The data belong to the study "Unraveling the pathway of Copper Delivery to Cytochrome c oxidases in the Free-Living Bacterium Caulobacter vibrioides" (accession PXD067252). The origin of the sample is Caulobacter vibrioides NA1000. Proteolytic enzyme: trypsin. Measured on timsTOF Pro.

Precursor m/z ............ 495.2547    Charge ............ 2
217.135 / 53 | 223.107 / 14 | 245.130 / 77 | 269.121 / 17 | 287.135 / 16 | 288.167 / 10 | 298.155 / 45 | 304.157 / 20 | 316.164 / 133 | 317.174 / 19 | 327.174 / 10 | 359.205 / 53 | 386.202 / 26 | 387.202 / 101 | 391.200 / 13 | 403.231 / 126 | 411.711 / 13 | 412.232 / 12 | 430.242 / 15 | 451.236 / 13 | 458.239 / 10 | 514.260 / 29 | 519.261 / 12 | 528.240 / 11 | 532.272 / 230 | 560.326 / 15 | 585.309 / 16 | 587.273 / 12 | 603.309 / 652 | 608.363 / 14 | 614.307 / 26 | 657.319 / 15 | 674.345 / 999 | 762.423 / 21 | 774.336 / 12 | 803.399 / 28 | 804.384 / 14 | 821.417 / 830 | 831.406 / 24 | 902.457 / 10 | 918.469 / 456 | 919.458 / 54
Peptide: APFAAEVER
Assignment confidence: 0.99
Modified residues: none; Elemental formula: C44H68N12O14; Monoisotopic mass: 988.4978 Da; Bonds covered: 7 of 8; Measured neutral mass: 988.495 Da
Peak annotations: 674.35 (y6+); 821.42 (y7+); 603.31 (y5+); 918.47 (y8+); 532.27 (y4+); 316.16 (b3+); 403.23 (y3+); 387.20 (b4+); 245.13 (internal PF); 217.14 (internal PF-CO); 359.21 (a4+); 298.16 (b3-H2O+); 514.26 (y4-H2O+); 803.40 (y7-H2O+); 386.20 (y3-NH3+); 304.16 (y2+); 585.31 (y5-H2O+); 287.14 (y2-NH3+); 430.24 (a5+); 657.32 (y6-NH3+); 804.38 (y7-NH3+); 587.27 (b6+); 288.17 (a3+); 458.24 (b5+)